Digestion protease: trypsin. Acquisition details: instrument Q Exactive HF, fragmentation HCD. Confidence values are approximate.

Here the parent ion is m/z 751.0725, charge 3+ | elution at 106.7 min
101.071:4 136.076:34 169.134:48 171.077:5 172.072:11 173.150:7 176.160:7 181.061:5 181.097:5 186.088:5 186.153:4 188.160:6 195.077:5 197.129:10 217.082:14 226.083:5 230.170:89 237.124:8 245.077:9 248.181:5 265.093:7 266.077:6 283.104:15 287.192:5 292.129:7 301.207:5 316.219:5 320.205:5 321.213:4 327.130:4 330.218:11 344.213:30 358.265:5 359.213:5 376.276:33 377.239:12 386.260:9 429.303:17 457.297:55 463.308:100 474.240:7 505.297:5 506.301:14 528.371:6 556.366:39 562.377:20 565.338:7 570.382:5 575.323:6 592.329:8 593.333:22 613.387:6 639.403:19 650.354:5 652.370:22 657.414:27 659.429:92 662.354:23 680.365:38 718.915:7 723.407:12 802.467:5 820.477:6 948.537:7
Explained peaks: y1 376.28 | y2 463.31 | y3 562.38 | y4 659.43 | y4²⁺ 330.22 | b1 344.21 | b2 457.30 | b3 556.37 | b4 657.41 | b5 820.48 | b6 948.54 | y1-H2O 358.27 | y4-H2O²⁺ 321.21 | b4-H2O 639.40 | b5-H2O 802.47 | a1 316.22 | a2 429.30 | a3 528.37 | int PV-CO 169.13 | int NG 172.07 | int GQ 186.09 | int PV 197.13 | int TD 217.08 | int DE 245.08 | int YQ 292.13 | immonium Q 101.07 | immonium Y 136.08 | cleaved tag 230.17
Potential peptides:
1. (+229.16)-NLVTYQTDENGQPVSK(+229.16): 0.99
Modifications: a TMT 6/10/11-plex tag on the N-terminus and a TMT 6/10/11-plex tag on K16
Molecular formula: C92[13C]8H161N23[15N]2O33
Monoisotopic mass: 2250.1898 Da
Precursor error: +2.6 ppm
Explained intensity: 69%
Bonds covered: 10 of 15
Order not shown by the fragments: T7-Q12